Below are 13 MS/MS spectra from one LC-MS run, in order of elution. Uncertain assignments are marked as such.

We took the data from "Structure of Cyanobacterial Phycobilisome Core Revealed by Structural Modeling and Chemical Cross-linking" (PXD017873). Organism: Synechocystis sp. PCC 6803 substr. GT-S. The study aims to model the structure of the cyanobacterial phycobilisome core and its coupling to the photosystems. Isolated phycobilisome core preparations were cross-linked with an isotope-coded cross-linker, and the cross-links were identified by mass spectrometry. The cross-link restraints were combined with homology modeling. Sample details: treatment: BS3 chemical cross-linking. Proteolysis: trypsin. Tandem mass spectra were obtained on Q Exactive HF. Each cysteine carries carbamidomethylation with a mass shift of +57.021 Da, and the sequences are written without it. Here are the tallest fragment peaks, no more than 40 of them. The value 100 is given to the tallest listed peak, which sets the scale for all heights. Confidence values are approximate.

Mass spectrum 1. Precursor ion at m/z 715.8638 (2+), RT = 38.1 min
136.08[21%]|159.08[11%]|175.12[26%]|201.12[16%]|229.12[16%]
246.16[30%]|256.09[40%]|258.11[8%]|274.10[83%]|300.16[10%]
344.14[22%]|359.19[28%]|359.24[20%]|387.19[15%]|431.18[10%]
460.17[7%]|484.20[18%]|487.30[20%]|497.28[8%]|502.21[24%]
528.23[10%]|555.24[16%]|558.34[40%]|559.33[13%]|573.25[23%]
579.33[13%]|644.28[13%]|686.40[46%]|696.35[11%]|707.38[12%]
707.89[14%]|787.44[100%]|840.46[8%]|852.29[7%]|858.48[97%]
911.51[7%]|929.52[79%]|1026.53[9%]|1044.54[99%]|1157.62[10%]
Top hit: ASDLDAATQAQLAR (99%)
PTMs: none
Chemical formula: C58H99N19O23
Theoretical neutral mass: 1429.7161 Da
Precursor mass error: -2.1 ppm
Bond coverage: 12 of 13
From protein: ATP synthase subunit alpha (atpA, P27179)
Taxon: Synechocystis sp.
Observed mass: 1429.713 Da
Fragment matches:
* 159.08 = b_2
* 175.12 = y_1
* 201.12 = internal-DL-28
* 229.12 = internal-DL
* 246.16 = y_2
* 256.09 = b_3-18
* 258.11 = internal-DAA
* 274.10 = b_3
* 300.16 = internal-LDA
* 344.14 = internal-DLD
* 359.19 = a_4
* 359.24 = y_3
* 387.19 = b_4
* 431.18 = internal-SDLD
* 484.20 = b_5-18
* 487.30 = y_4
* 502.21 = b_5
* 555.24 = b_6-18
* 558.34 = y_5
* 573.25 = b_6
* 644.28 = b_7
* 686.40 = y_6
* 787.44 = y_7
* 840.46 = y_8-18
* 858.48 = y_8
* 911.51 = y_9-18
* 929.52 = y_9
* 1026.53 = y_10-18
* 1044.54 = y_10
* 1157.62 = y_11

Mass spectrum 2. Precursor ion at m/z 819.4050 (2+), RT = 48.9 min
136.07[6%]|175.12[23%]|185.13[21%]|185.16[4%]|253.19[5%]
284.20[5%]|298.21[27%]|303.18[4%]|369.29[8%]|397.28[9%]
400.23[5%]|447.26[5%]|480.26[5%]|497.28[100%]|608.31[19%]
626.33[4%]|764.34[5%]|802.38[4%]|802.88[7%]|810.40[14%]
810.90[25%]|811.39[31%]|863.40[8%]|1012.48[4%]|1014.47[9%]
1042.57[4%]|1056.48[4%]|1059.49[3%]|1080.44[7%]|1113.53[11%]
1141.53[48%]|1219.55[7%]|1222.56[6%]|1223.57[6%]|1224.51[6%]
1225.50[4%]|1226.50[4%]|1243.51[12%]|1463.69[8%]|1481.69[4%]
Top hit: no confident match
Observed mass: 1636.795 Da

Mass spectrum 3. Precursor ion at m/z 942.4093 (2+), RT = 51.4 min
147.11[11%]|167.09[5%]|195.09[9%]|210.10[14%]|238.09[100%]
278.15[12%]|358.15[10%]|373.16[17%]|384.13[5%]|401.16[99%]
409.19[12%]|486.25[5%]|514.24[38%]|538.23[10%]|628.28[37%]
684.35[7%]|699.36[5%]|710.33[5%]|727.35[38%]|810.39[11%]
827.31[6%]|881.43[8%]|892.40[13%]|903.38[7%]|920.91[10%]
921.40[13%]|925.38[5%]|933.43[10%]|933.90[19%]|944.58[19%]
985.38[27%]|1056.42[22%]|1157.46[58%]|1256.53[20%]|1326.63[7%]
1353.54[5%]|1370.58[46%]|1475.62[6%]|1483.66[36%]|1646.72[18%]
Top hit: (carb)-GHYLNVTAGTCEEMMK (90%)
PTMs: carbamylation on the N-terminus
Chemical formula: C77H122N22O27S3
Theoretical neutral mass: 1882.8012 Da
Precursor mass error: +1.5 ppm
Bond coverage: 13 of 15
From protein: Ribulose bisphosphate carboxylase large chain (cbbL, P54205)
Taxon: Synechocystis sp.
Observed mass: 1882.804 Da
Fragment matches:
* 147.11 = y_1
* 210.10 = a_2
* 238.09 = b_2
* 278.15 = y_2
* 373.16 = a_3
* 401.16 = b_3
* 409.19 = y_3
* 486.25 = a_4
* 514.24 = b_4
* 538.23 = y_4
* 628.28 = b_5
* 699.36 = a_6
* 727.35 = b_6
* 810.39 = b_7-18
* 827.31 = y_6
* 881.43 = b_8-18
* 892.40 = y_15^2
* 933.90 = p-17^2
* 985.38 = y_8
* 1056.42 = y_9
* 1157.46 = y_10
* 1256.53 = y_11
* 1353.54 = y_12-17
* 1370.58 = y_12
* 1475.62 = b_13
* 1483.66 = y_13
* 1646.72 = y_14

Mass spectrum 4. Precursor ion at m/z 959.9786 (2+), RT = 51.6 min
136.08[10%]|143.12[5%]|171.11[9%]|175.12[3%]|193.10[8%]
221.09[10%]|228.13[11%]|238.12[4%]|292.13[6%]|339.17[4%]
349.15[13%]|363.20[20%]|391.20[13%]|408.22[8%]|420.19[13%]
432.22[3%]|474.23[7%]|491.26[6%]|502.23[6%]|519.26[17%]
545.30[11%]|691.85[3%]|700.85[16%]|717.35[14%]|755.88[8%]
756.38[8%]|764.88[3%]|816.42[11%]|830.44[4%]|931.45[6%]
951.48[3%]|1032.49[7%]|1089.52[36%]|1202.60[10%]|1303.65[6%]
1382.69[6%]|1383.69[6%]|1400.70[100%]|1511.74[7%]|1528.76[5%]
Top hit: AVGYQPTLGTDVGDLQER (99%)
PTMs: none
Chemical formula: C82H131N23O30
Theoretical neutral mass: 1917.9432 Da
Precursor mass error: -0.3 ppm
Bond coverage: 14 of 17
From protein: ATP synthase subunit beta (atpD, P26527)
Taxon: Synechocystis sp.
Observed mass: 1917.943 Da
Fragment matches:
* 136.08 = immonium Y
* 143.12 = a_2
* 171.11 = b_2
* 175.12 = y_1
* 193.10 = internal-GY-28
* 221.09 = internal-GY
* 228.13 = b_3
* 292.13 = internal-YQ
* 349.15 = internal-GYQ
* 363.20 = a_4
* 391.20 = b_4
* 432.22 = y_3
* 491.26 = a_5
* 502.23 = b_5-17
* 519.26 = b_5
* 545.30 = y_4
* 691.85 = y_13-18^2
* 700.85 = y_13^2
* 717.35 = b_7
* 755.88 = y_14-18^2
* 756.38 = y_14-18^2+i
* 764.88 = y_14^2
* 816.42 = y_7
* 830.44 = b_8
* 931.45 = y_8
* 1032.49 = y_9
* 1089.52 = y_10
* 1202.60 = b_12
* 1303.65 = y_12
* 1382.69 = y_13-18
* 1383.69 = y_13-18+i
* 1400.70 = y_13
* 1511.74 = y_14-17
* 1528.76 = y_14

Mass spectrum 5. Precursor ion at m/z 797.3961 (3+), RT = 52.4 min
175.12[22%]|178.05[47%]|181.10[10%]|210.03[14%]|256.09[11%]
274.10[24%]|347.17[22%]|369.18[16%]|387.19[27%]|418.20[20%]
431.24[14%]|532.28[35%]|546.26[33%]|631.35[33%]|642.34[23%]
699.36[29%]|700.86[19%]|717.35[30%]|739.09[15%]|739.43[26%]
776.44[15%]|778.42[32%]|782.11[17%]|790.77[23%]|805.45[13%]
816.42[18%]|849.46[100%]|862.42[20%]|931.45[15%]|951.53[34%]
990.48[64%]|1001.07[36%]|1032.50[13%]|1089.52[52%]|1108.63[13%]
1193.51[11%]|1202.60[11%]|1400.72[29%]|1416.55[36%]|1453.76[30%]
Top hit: RMPSAVGYQPTLGTDVGDLQER (99%)
PTMs: none
Chemical formula: C101H164N30O35S
Theoretical neutral mass: 2389.1696 Da
Precursor mass error: -1.3 ppm
Bond coverage: 11 of 21
From protein: ATP synthase subunit beta (atpD, P26527)
Taxon: Synechocystis sp.
Observed mass: 2389.166 Da
Fragment matches:
* 175.12 = y_1
* 256.09 = internal-GTD-18
* 274.10 = internal-GTD
* 387.19 = internal-LGTD
* 642.34 = b_6
* 699.36 = b_7
* 700.86 = y_13^2
* 717.35 = y_6
* 816.42 = y_7
* 862.42 = b_8
* 931.45 = y_8
* 990.48 = b_9
* 1032.50 = y_9
* 1089.52 = y_10
* 1202.60 = y_11

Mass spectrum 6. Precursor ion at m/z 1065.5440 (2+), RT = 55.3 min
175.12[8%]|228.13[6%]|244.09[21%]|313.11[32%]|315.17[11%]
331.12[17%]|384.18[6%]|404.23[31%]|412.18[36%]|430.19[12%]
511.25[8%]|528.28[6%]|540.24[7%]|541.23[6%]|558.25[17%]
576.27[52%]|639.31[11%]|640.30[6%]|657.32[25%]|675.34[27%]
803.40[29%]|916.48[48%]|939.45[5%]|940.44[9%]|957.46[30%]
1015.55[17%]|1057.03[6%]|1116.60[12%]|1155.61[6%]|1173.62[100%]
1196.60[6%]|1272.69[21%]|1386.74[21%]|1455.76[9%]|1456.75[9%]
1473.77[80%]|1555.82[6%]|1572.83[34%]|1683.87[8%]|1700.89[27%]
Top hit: DQSVQVSNVGTVLQVGDGTAR (99%)
PTMs: none
Chemical formula: C87H148N28O34
Theoretical neutral mass: 2129.0713 Da
Precursor mass error: +1.0 ppm
Bond coverage: 16 of 20
From protein: ATP synthase subunit alpha (atpA, P27179)
Taxon: Synechocystis sp.
Observed mass: 2129.073 Da
Fragment matches:
* 175.12 = y_1
* 228.13 = internal-VQ
* 244.09 = b_2
* 313.11 = b_3-18
* 315.17 = internal-QSV
* 331.12 = b_3
* 404.23 = y_4
* 412.18 = b_4-18
* 430.19 = b_4
* 540.24 = b_5-18
* 541.23 = b_5-17
* 558.25 = b_5
* 576.27 = y_6
* 639.31 = b_6-18
* 657.32 = b_6
* 675.34 = y_7
* 803.40 = y_8
* 916.48 = y_9
* 939.45 = b_9-18
* 940.44 = b_9-17
* 957.46 = b_9
* 1015.55 = y_10
* 1057.03 = p-17^2
* 1116.60 = y_11
* 1155.61 = y_12-18
* 1173.62 = y_12
* 1196.60 = b_12-18
* 1272.69 = y_13
* 1386.74 = y_14
* 1473.77 = y_15
* 1572.83 = y_16
* 1683.87 = y_17-17
* 1700.89 = y_17

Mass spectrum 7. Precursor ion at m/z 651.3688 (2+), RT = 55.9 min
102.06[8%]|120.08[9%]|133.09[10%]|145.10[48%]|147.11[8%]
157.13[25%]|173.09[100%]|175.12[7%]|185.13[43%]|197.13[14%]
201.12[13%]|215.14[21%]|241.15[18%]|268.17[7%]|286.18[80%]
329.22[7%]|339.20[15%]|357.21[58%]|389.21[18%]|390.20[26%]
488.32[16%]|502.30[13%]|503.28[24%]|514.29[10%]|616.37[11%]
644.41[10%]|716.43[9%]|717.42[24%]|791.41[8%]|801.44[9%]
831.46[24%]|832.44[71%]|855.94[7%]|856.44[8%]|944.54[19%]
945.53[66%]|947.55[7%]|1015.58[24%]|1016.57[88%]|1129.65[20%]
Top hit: TAIAIDTIINQ(deam)K (60%) or TAIAIDTIIN(deam)QK (30%)
The doubt is over which residue is modified.
From protein: ATP synthase subunit alpha (atpA, P27179)
Taxon: Synechocystis sp.
Observed mass: 1300.723 Da
Fragment matches (first sequence):
* 145.10 = a_2
* 147.11 = y_1
* 157.13 = internal-AI-28
* 173.09 = b_2
* 185.13 = internal-AI
* 197.13 = internal-TI-18
* 215.14 = internal-TI
* 268.17 = b_3-18
* 286.18 = b_3
* 329.22 = a_4
* 339.20 = b_4-18
* 357.21 = b_4
* 390.20 = y_3
* 503.28 = y_4
* 616.37 = y_5
* 717.42 = y_6
* 832.44 = y_7
* 945.53 = y_8
* 1016.57 = y_9
* 1129.65 = y_10

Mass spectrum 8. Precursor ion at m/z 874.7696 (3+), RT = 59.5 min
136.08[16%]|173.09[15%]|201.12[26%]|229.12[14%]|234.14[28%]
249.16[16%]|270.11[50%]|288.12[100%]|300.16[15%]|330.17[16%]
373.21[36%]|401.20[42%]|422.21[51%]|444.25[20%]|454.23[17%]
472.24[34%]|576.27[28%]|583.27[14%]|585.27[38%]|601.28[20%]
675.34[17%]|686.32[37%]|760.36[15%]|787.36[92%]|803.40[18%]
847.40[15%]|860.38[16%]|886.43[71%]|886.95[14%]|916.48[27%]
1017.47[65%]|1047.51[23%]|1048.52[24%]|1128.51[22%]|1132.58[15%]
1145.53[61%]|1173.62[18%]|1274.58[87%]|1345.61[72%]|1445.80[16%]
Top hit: IESYDQSVQVSNVGTVLQVGDGTAR (90%)
PTMs: none
Chemical formula: C110H180N32O42
Theoretical neutral mass: 2621.2933 Da
Precursor mass error: -2.4 ppm
Bond coverage: 6 of 24
From protein: ATP synthase subunit alpha (atpA, P27179)
Taxon: Synechocystis sp.
Observed mass: 2621.287 Da
Fragment matches:
* 136.08 = immonium Y
* 330.17 = b_3
* 576.27 = y_6
* 675.34 = y_7
* 803.40 = y_8
* 916.48 = y_9
* 1173.62 = y_12

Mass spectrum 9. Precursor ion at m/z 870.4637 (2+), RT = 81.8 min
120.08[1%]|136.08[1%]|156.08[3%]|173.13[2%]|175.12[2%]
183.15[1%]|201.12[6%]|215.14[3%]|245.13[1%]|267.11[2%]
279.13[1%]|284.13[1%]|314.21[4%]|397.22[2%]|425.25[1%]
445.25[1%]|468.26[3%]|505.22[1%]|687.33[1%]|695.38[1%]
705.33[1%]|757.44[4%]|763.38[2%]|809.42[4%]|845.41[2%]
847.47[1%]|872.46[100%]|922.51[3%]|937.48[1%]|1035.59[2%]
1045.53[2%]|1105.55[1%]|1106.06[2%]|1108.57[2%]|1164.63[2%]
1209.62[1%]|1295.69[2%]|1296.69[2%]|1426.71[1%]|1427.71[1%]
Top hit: TVIMMELINNIAIQH (99%)
PTMs: none
Chemical formula: C76H130N20O22S2
Theoretical neutral mass: 1738.9110 Da
Precursor mass error: +1.1 ppm
Bond coverage: 12 of 14
From protein: ATP synthase subunit beta (atpD, P26527)
Taxon: Synechocystis sp.
Observed mass: 1738.913 Da
Fragment matches:
* 156.08 = y_1
* 173.13 = a_2
* 201.12 = b_2
* 267.11 = y_2-17
* 284.13 = y_2
* 314.21 = b_3
* 397.22 = y_3
* 445.25 = b_4
* 468.26 = y_4
* 505.22 = internal-IMME
* 687.33 = b_6-18
* 695.38 = y_6
* 705.33 = b_6
* 809.42 = y_7
* 922.51 = y_8
* 1035.59 = y_9
* 1045.53 = b_9
* 1164.63 = y_10
* 1295.69 = y_11
* 1296.69 = y_11+i
* 1426.71 = y_12
* 1427.71 = y_12+i

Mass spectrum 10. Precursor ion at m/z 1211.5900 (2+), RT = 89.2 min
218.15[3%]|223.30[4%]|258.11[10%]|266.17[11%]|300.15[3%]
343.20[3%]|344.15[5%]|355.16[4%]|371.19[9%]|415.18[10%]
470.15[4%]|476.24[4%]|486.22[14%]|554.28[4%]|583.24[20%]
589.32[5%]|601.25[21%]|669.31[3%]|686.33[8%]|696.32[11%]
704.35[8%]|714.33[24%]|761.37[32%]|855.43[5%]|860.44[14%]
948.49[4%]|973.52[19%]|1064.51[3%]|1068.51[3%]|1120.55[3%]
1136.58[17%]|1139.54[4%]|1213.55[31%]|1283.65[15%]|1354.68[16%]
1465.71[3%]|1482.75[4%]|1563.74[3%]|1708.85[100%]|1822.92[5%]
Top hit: AGELDDLPEQAFYLVGDIEEAK (99%)
PTMs: none
Chemical formula: C108H164N24O39
Theoretical neutral mass: 2421.1588 Da
Precursor mass error: +2.8 ppm
Bond coverage: 16 of 21
From protein: ATP synthase subunit beta (atpD, P26527)
Taxon: Synechocystis sp.
Observed mass: 2421.165 Da
Fragment matches:
* 218.15 = y_2
* 258.11 = b_3
* 300.15 = internal-GEL
* 343.20 = a_4
* 344.15 = internal-LDD
* 355.16 = internal-PEQ
* 371.19 = b_4
* 415.18 = internal-GELD
* 476.24 = y_4
* 486.22 = b_5
* 583.24 = b_6-18
* 589.32 = y_5
* 601.25 = b_6
* 686.33 = y_6-18
* 696.32 = b_7-18
* 704.35 = y_6
* 714.33 = b_7
* 761.37 = y_7
* 860.44 = y_8
* 973.52 = y_9
* 1136.58 = y_10
* 1139.54 = b_11
* 1283.65 = y_11
* 1354.68 = y_12
* 1465.71 = y_13-17
* 1482.75 = y_13
* 1708.85 = y_15

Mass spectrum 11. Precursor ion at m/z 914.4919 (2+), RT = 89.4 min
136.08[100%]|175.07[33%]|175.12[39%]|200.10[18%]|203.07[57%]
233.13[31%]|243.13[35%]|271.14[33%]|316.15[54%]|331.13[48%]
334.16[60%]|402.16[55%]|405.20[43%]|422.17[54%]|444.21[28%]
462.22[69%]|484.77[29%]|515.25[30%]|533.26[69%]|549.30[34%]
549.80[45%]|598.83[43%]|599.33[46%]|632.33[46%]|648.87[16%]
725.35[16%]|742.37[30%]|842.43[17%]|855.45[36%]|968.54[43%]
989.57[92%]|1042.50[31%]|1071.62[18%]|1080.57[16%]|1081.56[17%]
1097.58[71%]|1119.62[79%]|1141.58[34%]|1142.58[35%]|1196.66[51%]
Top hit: QAAITQELLEVVAGAN(deam)SL (95%)
PTMs: deamidation on N16
Chemical formula: C79H134N20O29
Theoretical neutral mass: 1826.9626 Da
Precursor mass error: +3.7 ppm
Bond coverage: 11 of 17
From protein: ATP synthase gamma chain (atpG, P17253)
Taxon: Synechocystis sp.
Observed mass: 1826.969 Da
Fragment matches:
* 175.07 = internal-N(deam)S-28
* 200.10 = b_2
* 203.07 = internal-N(deam)S
* 243.13 = internal-EL
* 271.14 = b_3
* 316.15 = y_3-18
* 331.13 = internal-GAN(deam)S
* 334.16 = y_3
* 405.20 = y_4
* 444.21 = y_5-18
* 462.22 = y_5
* 515.25 = y_6-18
* 533.26 = y_6
* 632.33 = y_7
* 725.35 = b_7-17
* 742.37 = b_7
* 842.43 = y_9-18
* 855.45 = b_8
* 968.54 = b_9
* 1080.57 = b_10-17
* 1081.56 = b_10-17+i
* 1097.58 = b_10
* 1196.66 = b_11

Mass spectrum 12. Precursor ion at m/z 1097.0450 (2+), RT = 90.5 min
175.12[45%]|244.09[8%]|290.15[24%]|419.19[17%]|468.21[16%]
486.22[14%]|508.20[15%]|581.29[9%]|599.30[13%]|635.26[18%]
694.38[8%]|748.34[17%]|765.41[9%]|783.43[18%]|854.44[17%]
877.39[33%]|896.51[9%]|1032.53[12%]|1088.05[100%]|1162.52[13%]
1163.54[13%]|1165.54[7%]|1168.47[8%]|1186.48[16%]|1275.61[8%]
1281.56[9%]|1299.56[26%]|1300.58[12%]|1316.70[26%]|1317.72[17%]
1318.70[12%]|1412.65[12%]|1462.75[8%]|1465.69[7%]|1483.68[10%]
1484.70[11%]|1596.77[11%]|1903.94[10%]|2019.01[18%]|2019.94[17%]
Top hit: unknown
Observed mass: 2192.075 Da

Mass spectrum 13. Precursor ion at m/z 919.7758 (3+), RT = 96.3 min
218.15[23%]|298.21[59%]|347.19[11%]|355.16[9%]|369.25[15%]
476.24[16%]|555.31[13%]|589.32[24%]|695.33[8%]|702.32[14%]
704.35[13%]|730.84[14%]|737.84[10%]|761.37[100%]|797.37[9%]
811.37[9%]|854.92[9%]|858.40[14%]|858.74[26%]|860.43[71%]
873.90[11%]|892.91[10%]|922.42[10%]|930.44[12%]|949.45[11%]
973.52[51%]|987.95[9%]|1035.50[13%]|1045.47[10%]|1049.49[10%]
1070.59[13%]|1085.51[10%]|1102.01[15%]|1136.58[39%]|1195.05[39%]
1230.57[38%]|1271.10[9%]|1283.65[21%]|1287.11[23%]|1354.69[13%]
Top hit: AILAGELDDLPEQAFYLVGDIEEAK with a calcium ion in place of two protons (+37.947 Da); the site is not settled (90%)
From protein: ATP synthase subunit beta (atpD, P26527)
Taxon: Synechocystis sp.
Observed mass: 2756.306 Da
Fragment matches:
* 218.15 = y_2
* 298.21 = b_3
* 347.19 = y_3
* 369.25 = b_4
* 476.24 = y_4
* 555.31 = b_6
* 589.32 = y_5
* 704.35 = y_6
* 761.37 = y_7
* 858.40 = y_23^3
* 858.74 = y_23^3+i
* 860.43 = y_8
* 873.90 = y_15^2
* 930.44 = y_16^2
* 973.52 = y_9
* 987.95 = y_17^2
* 1045.47 = y_18^2
* 1102.01 = y_19^2
* 1136.58 = y_10
* 1195.05 = y_21^2
* 1230.57 = y_22^2
* 1283.65 = y_11
* 1287.11 = y_23^2
* 1354.69 = y_12